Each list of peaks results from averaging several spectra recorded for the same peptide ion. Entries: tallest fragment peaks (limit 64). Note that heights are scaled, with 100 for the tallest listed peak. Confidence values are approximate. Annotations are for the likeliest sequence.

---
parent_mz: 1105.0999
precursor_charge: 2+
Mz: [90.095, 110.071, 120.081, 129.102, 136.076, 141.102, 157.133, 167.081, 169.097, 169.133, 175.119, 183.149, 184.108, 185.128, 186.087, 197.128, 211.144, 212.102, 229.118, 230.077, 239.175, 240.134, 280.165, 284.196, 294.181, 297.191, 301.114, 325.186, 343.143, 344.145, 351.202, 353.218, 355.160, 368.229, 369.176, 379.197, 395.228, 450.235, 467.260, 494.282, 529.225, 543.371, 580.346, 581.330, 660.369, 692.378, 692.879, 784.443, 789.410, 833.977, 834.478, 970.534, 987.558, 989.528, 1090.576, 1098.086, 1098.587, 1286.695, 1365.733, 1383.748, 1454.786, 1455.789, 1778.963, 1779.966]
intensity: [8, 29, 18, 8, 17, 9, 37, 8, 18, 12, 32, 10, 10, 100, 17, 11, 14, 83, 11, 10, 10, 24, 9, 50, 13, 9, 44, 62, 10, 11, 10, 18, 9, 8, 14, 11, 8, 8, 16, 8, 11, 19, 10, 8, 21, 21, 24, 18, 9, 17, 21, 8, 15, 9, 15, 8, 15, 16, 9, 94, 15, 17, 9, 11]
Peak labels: 136.076: imm. Y | 157.133: a2 | 185.128: b2 | 284.196: b3 | 294.181: int. PPV | 325.186: int. PNL | 395.228: int. PPVT | 660.369: y6 | 692.378: y13++ | 692.879: y13++ 13C | 784.443: y15++ | 789.410: y7 | 989.528: y9 | 1090.576: y10 | 1286.695: y12 | 1365.733: y13-H2O | 1383.748: y13 | 1454.786: y14 | 1455.789: y14 13C | 1778.963: y17 | 1779.966: y17 13C
Proposed peptides:
1) AIVM[+15.9949]PNLAPPVTTVEAAVAYR[+10.0083]	high, 99%
Modifications: oxidation on M4 and a heavy SILAC label on R21
Formula: C93[13C]6H163N21[15N]4O29S
Theoretical neutral mass: 2208.1852 Da
Taxon: Escherichia coli
Stretches of unproven order: A1-I2, P5-N6, P10-V11, T13-V14, A16-R21

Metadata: Species of origin: Escherichia coli. Ion dissociation was performed by HCD.